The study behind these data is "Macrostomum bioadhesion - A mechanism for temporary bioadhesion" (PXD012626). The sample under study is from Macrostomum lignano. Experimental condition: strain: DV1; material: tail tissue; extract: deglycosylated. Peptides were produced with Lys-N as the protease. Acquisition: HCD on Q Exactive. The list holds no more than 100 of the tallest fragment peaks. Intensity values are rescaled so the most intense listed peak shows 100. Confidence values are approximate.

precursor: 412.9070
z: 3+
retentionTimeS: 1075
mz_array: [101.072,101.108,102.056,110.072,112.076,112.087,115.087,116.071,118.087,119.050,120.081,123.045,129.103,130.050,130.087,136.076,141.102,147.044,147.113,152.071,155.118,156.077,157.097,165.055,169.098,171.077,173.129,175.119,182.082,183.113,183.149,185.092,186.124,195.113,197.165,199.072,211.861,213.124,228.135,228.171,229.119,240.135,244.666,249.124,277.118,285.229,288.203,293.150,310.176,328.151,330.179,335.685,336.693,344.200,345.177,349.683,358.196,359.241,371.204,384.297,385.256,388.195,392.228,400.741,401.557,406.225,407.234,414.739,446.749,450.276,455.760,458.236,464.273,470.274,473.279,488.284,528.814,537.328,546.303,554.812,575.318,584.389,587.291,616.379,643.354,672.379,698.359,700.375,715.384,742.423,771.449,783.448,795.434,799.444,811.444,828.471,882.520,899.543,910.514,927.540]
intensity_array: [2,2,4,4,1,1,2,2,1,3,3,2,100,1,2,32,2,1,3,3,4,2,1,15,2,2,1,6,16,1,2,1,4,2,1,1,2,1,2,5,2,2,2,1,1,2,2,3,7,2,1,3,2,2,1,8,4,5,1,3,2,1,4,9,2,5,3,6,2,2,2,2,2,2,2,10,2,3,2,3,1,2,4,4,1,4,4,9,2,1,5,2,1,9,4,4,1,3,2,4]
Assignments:
y1 +Y 182.082
y2 +K 310.176
y10++ 554.812
b2 +KG 186.124
b7 715.384
b7++ 358.196
b8 +I 828.471
b8++ 414.739
b9 +V 927.540
b9++ 464.273
y2-NH3 293.150
y10-NH3++ 546.303
b2-NH3 169.098
b7-NH3 698.359
b7-NH3++ 349.683
b8-NH3 811.444
b8-NH3++ 406.225
b9-NH3 910.514
b9-NH3++ 455.760
a1 101.108
a9 899.543
parent-NH3+++ 407.234
int GSSR 388.195
Imm-Q 101.072
Imm-R-NH3 112.087
Imm-Y 136.076
Proposed peptide: KGSSRQAIVKY
Match confidence: secure
Other candidates: n/a
Mods: none | Molecular formula: C54H93N17O16 | Theoretical neutral mass: 1235.6986 Da | Error: +0.4 ppm | Share of listed intensity explained: 30% | Bonds covered: 6 of 10 | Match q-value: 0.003 | Observed mass: 1235.699 Da | Order not shown by the fragments: S3-A7